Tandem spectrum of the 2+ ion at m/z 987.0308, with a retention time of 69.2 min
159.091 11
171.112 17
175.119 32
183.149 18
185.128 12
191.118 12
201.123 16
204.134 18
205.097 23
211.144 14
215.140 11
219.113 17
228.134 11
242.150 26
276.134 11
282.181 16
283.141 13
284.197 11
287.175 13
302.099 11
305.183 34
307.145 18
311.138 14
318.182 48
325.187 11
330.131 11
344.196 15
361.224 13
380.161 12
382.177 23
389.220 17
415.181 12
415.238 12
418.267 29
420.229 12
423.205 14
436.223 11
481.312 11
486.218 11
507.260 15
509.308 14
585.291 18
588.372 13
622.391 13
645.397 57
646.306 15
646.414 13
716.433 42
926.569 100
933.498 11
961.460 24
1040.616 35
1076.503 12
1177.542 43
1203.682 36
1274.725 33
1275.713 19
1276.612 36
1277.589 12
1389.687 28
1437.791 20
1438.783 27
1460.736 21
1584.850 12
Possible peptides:
  FGIAFYAYNPLAGGLLTGK (99%)
Mods: none
Formula: C96H141N21O24
Calculated mass: 1972.0458 Da
Matched intensity: 61%
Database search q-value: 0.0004
Residues whose order the peaks leave open: F1-G2, P10-L11, G14-L15, G18-K19
Fragment annotation:
| m/z | ion |
|---|---|
| 204.134 | y2 |
| 305.183 | y3 |
| 418.267 | y4 |
| 588.372 | y6 |
| 645.397 | y7 |
| 716.433 | y8 |
| 926.569 | y10 |
| 1040.616 | y11 |
| 1203.682 | y12 |
| 1274.725 | y13 |
| 1437.791 | y14 |
| 1584.850 | y15 |
| 205.097 | b2 |
| 318.182 | b3 |
| 389.220 | b4 |
| 287.175 | y3-H2O |
| 361.224 | a4 |
| 171.112 | int GI |
| 183.149 | int PL-CO |
| 185.128 | int IA |
| 191.118 | int AF-CO |
| 211.144 | int PL |
| 215.140 | int LT |
| 219.113 | int AF |
| 228.134 | int GGL |
| 242.150 | int GIA |
| 282.181 | int PLA |
| 284.197 | int GLL |
| 311.138 | int FY |
| 325.187 | int NPL |
| 382.177 | int AFY |
| 509.308 | int PLAGGL |
| 1438.783 | y14+i |

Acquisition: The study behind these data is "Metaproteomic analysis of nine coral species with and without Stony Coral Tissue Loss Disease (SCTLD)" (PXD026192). Conditions of this sample: organism: Meandrina meandrites; material: coral nubbin (tissue with skeleton). For digestion, trypsin was used. The mass spectrometer was Orbitrap Fusion Lumos.